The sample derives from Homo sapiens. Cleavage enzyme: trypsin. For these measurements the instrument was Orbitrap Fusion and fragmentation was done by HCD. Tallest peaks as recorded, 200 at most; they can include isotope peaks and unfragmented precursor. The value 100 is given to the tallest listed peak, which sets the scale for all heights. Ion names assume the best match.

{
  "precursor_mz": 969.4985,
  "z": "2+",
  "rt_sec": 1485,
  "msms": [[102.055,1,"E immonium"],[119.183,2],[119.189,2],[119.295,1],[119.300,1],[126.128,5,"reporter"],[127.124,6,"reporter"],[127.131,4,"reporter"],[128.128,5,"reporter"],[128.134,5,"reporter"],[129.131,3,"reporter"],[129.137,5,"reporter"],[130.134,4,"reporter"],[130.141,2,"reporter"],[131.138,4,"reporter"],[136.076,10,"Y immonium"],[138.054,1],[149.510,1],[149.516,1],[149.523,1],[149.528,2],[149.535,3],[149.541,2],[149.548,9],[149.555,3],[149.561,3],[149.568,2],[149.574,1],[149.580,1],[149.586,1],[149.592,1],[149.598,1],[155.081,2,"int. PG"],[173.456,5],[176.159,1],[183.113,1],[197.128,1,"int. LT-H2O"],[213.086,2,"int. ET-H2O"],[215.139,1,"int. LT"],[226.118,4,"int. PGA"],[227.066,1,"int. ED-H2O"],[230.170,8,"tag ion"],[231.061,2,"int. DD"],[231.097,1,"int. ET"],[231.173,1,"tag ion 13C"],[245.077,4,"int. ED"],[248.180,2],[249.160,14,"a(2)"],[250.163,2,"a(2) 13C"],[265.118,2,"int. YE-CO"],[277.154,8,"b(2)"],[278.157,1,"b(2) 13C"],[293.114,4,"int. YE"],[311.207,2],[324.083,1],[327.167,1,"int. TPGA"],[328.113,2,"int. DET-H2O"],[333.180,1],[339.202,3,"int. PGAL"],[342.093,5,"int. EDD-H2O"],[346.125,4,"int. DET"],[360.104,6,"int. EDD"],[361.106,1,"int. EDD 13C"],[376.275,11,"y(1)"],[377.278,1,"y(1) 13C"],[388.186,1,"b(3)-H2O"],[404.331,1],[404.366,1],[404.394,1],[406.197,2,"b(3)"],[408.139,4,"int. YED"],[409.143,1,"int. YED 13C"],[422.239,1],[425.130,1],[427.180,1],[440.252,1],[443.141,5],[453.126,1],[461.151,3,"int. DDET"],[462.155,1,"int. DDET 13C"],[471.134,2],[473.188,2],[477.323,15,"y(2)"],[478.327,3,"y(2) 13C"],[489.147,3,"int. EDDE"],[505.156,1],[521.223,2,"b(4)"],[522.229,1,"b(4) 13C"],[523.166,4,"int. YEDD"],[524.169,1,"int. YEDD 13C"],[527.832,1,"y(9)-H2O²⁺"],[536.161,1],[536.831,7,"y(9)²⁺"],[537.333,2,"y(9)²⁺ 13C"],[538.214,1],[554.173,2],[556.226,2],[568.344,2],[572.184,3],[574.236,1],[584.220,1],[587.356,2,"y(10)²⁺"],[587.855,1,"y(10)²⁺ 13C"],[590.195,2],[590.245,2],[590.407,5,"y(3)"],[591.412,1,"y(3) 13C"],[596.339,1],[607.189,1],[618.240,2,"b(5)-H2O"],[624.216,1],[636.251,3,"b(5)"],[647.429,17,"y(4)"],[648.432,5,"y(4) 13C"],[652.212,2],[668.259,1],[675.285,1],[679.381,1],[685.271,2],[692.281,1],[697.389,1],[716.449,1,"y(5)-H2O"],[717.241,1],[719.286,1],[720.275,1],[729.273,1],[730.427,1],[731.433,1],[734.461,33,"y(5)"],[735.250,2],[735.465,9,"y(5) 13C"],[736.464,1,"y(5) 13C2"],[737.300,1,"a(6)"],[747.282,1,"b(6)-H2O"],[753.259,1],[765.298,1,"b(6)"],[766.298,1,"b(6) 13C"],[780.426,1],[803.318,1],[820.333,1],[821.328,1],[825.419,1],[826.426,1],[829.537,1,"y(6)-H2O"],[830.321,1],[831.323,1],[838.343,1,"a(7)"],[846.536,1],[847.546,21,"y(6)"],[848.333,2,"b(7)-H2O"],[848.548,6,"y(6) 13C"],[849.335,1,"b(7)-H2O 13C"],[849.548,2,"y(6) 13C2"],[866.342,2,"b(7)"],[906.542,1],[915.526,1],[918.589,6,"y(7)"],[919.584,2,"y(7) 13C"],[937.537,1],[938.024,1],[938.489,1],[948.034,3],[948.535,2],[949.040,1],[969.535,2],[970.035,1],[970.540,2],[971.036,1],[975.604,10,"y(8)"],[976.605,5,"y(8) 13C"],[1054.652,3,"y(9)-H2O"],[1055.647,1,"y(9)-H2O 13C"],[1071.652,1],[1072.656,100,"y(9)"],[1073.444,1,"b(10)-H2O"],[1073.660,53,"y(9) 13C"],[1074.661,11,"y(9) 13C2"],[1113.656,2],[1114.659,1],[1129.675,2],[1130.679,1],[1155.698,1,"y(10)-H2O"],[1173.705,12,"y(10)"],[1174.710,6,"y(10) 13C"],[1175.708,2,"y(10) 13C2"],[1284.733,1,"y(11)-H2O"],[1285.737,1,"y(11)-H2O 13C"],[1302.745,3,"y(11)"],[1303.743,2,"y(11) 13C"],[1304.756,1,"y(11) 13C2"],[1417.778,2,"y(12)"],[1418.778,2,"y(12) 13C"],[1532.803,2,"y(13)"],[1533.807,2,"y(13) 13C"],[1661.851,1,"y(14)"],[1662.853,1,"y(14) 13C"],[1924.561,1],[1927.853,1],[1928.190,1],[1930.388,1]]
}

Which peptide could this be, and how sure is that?
LYEDDETPGALSGLTK(+229.16) (confidence 99%)

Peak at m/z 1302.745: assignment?
m/z 1302.745 is due to y(11), that is, the last 11 residues (ETPGALSGLTK), charge 1+.